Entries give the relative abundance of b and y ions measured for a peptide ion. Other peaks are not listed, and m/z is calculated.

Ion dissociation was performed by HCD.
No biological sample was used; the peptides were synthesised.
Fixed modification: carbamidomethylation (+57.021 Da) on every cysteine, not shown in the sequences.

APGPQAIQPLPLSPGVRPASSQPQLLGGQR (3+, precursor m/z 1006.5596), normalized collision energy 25
1128.13/100 [y22++]
1192.16/57 [y23++]
1248.71/32 [y24++]
1023.07/21 [y20++]
635.35/19 [b7]
1284.22/15 [y25++]
763.41/14 [b8]
451.23/12 [b5]
522.27/11 [b6]
1425.29/10 [y28++]
175.12/6 [y1]
226.12/6 [b3]
874.48/6 [y17++]
973.55/5 [b10]

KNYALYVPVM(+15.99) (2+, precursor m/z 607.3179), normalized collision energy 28
362.17/100 [y3]
166.05/87 [y1]
852.46/48 [b7]
753.39/17 [b6]
461.24/13 [y4]
1048.58/13 [b9]
265.12/13 [y2]
590.33/11 [b5]
949.51/4 [b8]
477.25/3 [b4]
406.21/3 [b3]
808.43/3 [y7]
475.26/2 [b8++]
243.15/2 [b2]
426.73/2 [b7++]
624.31/1 [y5]
377.20/1 [b6++]

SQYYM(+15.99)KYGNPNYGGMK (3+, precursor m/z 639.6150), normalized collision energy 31
216.10/100 [b2]
766.36/80 [y7]
851.37/69 [y14++]
769.84/44 [y13++]
937.42/42 [y9]
383.68/39 [y7++]
1100.48/32 [y10]
688.31/29 [y12++]
614.79/20 [y11++]
555.26/19 [y5]
147.11/17 [y1]
1228.58/15 [y11]
392.20/15 [y4]
379.16/13 [b3]
669.30/11 [y6]
880.40/11 [y8]
335.17/3 [y3]
278.15/3 [y2]

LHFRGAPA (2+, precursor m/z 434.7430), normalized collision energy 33
618.34/100 [y6]
187.11/62 [y2]
378.20/50 [y7++]
251.15/31 [b2]
755.39/17 [y7]
471.27/11 [y5]
682.38/9 [b6]
611.34/6 [b5]
341.69/4 [b6++]
554.32/3 [b4]
398.22/2 [b3]
258.14/2 [y3]
390.22/1 [b7++]
277.66/1 [b4++]
306.17/1 [b5++]
236.14/1 [y5++]

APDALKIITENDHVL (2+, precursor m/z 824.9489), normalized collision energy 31
709.87/100 [b13++]
759.40/44 [b14++]
355.16/39 [b4]
468.25/31 [b5]
284.12/29 [b3]
1053.56/28 [y9]
709.42/28 [b7]
1281.67/28 [b12]
940.47/28 [y8]
827.39/23 [y7]
596.34/22 [b6]
1181.65/21 [y10]
822.51/19 [b8]
368.23/15 [y3]
789.43/10 [y14++]
641.34/7 [b12++]
726.34/6 [y6]
1052.60/6 [b10]
169.10/5 [b2]
1294.74/5 [y11]
683.39/4 [y12++]
740.90/4 [y13++]
591.33/4 [y10++]
483.26/4 [y4]
1166.64/3 [b11]
1480.80/3 [y13]
1365.77/3 [y12]
231.17/2 [y2]
647.87/2 [y11++]
1418.73/2 [b13]
132.10/2 [y1]

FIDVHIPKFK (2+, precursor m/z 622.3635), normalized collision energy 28
519.33/100 [y4]
983.57/54 [y8]
376.19/48 [b3]
725.40/46 [b6]
769.47/43 [y6]
492.29/35 [y8++]
612.31/29 [b5]
147.11/28 [y1]
294.18/23 [y2]
261.16/23 [b2]
632.41/22 [y5]
868.54/18 [y7]
434.77/11 [y7++]
548.83/11 [y9++]
1097.61/8 [b9]
422.28/6 [y3]
475.26/6 [b4]

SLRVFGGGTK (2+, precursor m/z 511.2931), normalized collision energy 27
147.11/100 [y1]
875.47/79 [b9]
248.16/66 [y2]
774.43/50 [b8]
566.29/19 [y6]
717.40/18 [b7]
665.36/17 [y7]
419.22/17 [y5]
201.12/17 [b2]
603.36/17 [b5]
438.24/10 [b9++]
357.22/10 [b3]
660.38/8 [b6]
362.20/8 [y4]
411.24/8 [y8++]
305.18/7 [y3]
821.46/7 [y8]
467.78/6 [y9++]
456.29/6 [b4]